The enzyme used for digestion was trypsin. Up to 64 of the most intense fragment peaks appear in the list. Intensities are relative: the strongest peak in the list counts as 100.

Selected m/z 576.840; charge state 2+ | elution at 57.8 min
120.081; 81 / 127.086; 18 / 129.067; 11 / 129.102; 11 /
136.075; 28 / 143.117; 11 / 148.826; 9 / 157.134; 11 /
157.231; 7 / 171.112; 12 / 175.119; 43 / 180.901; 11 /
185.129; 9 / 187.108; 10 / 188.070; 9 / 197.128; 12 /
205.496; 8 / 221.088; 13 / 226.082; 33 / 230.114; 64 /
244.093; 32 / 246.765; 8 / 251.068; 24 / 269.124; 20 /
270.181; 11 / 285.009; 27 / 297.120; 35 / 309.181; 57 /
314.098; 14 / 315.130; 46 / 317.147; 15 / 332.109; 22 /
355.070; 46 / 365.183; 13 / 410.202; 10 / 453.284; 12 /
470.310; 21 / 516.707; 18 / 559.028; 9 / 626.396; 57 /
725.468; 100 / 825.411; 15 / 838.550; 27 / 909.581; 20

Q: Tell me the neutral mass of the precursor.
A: 1151.665 Da [(m/z − 1.00728) × 2].

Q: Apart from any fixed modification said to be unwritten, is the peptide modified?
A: No reportable modification.

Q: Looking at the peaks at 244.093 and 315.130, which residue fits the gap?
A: Subtraction gives 71.037, which matches the residue mass of alanine (A) (71.037).

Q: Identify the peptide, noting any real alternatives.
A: ENAIVGVPVVR
Certainty: confident, 99%

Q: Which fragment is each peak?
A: 725.468 is y7, 626.396 is y6, 315.130 is b3, 175.119 is y1, 297.120 is b3-H2O, 226.082 is b2-H2O, 244.093 is b2, 838.550 is y8, 470.310 is y4, 909.581 is y9, 453.284 is y4-NH3, 197.128 is int VP, 270.181 is int IVG, 157.134 is int AI-CO, 410.202 is b4-H2O, 185.129 is int AI

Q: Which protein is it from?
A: Uncharacterized protein (PTSG_05916, F2UD57, Salpingoeca rosetta), residues 307 to 317.